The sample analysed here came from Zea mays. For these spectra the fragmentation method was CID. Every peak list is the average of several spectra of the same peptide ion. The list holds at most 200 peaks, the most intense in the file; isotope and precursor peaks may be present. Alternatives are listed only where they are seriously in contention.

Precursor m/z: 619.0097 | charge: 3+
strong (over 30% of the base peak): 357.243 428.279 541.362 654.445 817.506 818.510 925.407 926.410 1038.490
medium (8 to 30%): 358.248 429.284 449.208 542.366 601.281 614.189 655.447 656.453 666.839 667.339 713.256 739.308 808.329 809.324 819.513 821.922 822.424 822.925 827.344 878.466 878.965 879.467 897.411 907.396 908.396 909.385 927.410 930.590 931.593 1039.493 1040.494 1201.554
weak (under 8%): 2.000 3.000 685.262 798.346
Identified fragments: y3 +PLK = 357.243, y4 +A = 428.279, y5 +L = 541.362, y6 +I = 654.445, y7 +Y = 817.506, y8 +I = 930.590, y14++ = 821.922, y15++ +L = 878.466, b6 = 739.308, b8 +SV = 925.407, b9 +I = 1038.490, b10 +Y = 1201.554, b10++ = 601.281, b7-H2O = 808.329, b8-H2O = 907.396, a8 = 897.411, y3 isotope = 358.248, y4 isotope = 429.284, y5 isotope = 542.366, y6 isotope = 655.447, y6 2nd isotope = 656.453, b7-H2O isotope = 809.324, y7 isotope = 818.510, y7 2nd isotope = 819.513, y14++ isotope = 822.424, y14++ 2nd isotope = 822.925, y15++ isotope = 878.965, y15++ 2nd isotope = 879.467, b8-H2O isotope = 908.396, b8-H2O 2nd isotope = 909.385, b8 isotope = 926.410, b8 2nd isotope = 927.410, y8 isotope = 931.593, b9 isotope = 1039.493, b9 2nd isotope = 1040.494
Possible sequences:
#1 VLNC[Carbamidomethyl]HDSVIYILAPLK, probability 99%
Modifications: carbamidomethylation on C4; Bonds covered: 9 of 15; Stretches of unproven order: N3-D6, S7-V8, P14-K16